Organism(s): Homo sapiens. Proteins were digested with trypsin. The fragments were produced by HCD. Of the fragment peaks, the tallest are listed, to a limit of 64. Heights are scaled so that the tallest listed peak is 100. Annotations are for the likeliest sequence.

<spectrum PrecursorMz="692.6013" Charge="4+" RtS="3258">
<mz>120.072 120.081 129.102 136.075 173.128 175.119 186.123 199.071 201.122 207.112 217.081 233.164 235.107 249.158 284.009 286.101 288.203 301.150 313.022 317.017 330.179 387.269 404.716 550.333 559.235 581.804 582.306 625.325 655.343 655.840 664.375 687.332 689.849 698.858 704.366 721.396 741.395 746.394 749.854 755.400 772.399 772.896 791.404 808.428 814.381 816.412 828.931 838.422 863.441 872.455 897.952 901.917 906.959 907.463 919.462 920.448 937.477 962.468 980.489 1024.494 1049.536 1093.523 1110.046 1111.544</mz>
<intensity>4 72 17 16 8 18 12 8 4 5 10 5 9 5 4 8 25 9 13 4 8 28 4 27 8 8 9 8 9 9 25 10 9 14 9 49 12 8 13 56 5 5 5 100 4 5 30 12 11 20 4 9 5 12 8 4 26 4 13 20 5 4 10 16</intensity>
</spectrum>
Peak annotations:
175.119  y1 +R
288.203  y2 +I
387.269  y3 +V
550.333  y4 +Y
664.375  y5 +N
721.396  y6 +G
808.428  y7 +S
404.716  y7++
937.477  y8 +E
1024.494  y9 +S
1111.544  y10 +S
186.123  b2 +GK
301.150  b3 +D
559.235  b5 +EE
687.332  b6 +K
1049.536  b9 +AKY
581.804  b10++ +I
655.343  b11++ +F
698.858  b12++ +S
755.400  b13++ +L
828.931  b14++ +F
872.455  b15++ +S
980.489  b17++ +SE
704.366  y6-NH3
791.404  y7-NH3
919.462  y8-H2O
920.448  y8-NH3
1093.523  y10-H2O
689.849  b12-H2O++
746.394  b13-H2O++
863.441  b15-H2O++
906.959  b16-H2O++
907.463  b16-NH3++
173.128  internal SL-CO
199.071  internal SE-H2O
201.122  internal SL
207.112  internal FS-CO
217.081  internal SE
235.107  internal FS
120.081  imm. F
136.075  imm. Y
582.306  b10++ isotope
655.840  b11++ isotope
Proposed sequence: GKDEEKAKYIFSLFSSESGNYVIR (0.99)
PTMs: none
Elemental formula: C125H191N31O40
Theoretical neutral mass: 2766.3865 Da
Explained intensity: 82%
Protein: Ubiquitin carboxyl-terminal hydrolase 32 (USP32, Q8NFA0)
Position in protein: 90-113
Species: Homo sapiens
Stretches of unproven order: G1-K2, A7-Y9